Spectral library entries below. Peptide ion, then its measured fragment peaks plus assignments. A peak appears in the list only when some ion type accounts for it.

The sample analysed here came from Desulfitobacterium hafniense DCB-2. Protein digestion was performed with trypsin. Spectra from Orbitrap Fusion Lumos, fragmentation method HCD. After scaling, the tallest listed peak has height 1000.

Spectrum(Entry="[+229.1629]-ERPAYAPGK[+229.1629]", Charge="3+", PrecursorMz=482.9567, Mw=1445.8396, x=[136.076, 230.171, 258.162, 265.680, 298.176, 342.208, 359.216, 376.278, 423.740, 433.300, 498.291, 515.317, 530.354, 601.393, 666.382, 764.457, 818.476, 829.446, 846.474, 889.515, 900.483, 917.509], i=[525, 1000, 78, 321, 165, 77, 71, 420, 109, 489, 377, 74, 930, 219, 417, 79, 130, 257, 91, 224, 93, 108], assignment=["Imm-Y", "whole tag", "b2++", "y3++", "b3-NH3++", "b4++", "b1", "y1", "b5++", "y2", "b2-NH3", "b2", "y3", "y4", "b4-NH3", "y5", "a5", "b5-NH3", "b5", "a6", "b6-NH3", "b6"])
Estimated confidence: firm, 99%

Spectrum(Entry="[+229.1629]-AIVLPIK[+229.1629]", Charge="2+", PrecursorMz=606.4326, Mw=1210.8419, x=[183.150, 185.166, 211.145, 213.161, 230.172, 273.214, 301.209, 376.278, 386.299, 414.294, 485.368, 489.363, 513.363, 586.416, 598.453, 626.448, 699.501, 723.500, 798.569, 836.586, 911.654], i=[28, 17, 22, 30, 615, 205, 549, 363, 168, 635, 84, 78, 736, 1000, 53, 472, 296, 19, 164, 33, 83], assignment=["LP-CO internal", "IV-CO internal", "LP internal", "IV internal", "whole tag", "a1", "b1", "y1", "a2", "b2", "a3", "y2", "b3", "y3", "a4", "b4", "y4", "b5", "y5", "b6", "y6"])
Estimated confidence: firm, 99%

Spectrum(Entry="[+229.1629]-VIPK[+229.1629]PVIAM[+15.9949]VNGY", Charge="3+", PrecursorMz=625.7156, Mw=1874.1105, x=[136.077, 169.135, 172.073, 182.082, 197.130, 219.081, 219.117, 230.172, 239.104, 247.113, 301.246, 329.241, 332.167, 335.137, 336.122, 414.330, 442.326, 448.824, 455.321, 497.350, 546.885, 603.427, 603.929, 638.946, 639.447, 651.443, 712.464, 764.527, 835.566, 896.640], i=[306, 66, 82, 228, 48, 53, 71, 298, 119, 39, 146, 328, 37, 43, 57, 57, 397, 819, 87, 37, 857, 685, 686, 891, 1000, 96, 156, 85, 77, 38], assignment=["Imm-Y", "PV-CO internal", "NG internal", "y1", "PV internal", "AM[+15.9949] internal", "M[+15.9949]V-CO internal", "whole tag", "y2", "M[+15.9949]V internal", "a1", "b1", "IAM[+15.9949] internal", "y3-H2O", "y3-NH3", "a2", "b2", "b4++", "PK[+229.1629] internal", "b5++", "b6++", "b7++", "b7++ M+1", "b8++", "b8++ M+1", "PK[+229.1629]PV internal", "b9++", "PK[+229.1629]PVI internal", "PK[+229.1629]PVIA internal", "b4"])
Estimated confidence: firm, 99%

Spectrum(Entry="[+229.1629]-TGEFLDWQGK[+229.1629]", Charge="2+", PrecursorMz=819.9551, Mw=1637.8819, x=[120.082, 159.093, 187.073, 230.172, 303.225, 331.220, 376.279, 388.243, 433.301, 489.291, 517.286, 544.334, 561.361, 636.361, 664.356, 747.441, 749.446, 777.441, 810.948, 862.468, 892.468, 975.554, 1050.553, 1078.548, 1122.621, 1206.607, 1308.687], i=[104, 100, 47, 1000, 99, 140, 274, 104, 376, 171, 425, 59, 215, 174, 292, 470, 76, 146, 46, 151, 976, 122, 79, 118, 84, 108, 73], assignment=["Imm-F", "Imm-W", "GE internal", "whole tag", "a1", "b1", "y1", "b2", "y2", "a3", "b3", "y3-NH3", "y3", "a4", "b4", "y4", "a5", "b5", "parent-H2O++", "y5", "b6", "y6", "a7", "b7", "y7", "b8", "y9"])
Estimated confidence: firm, 99%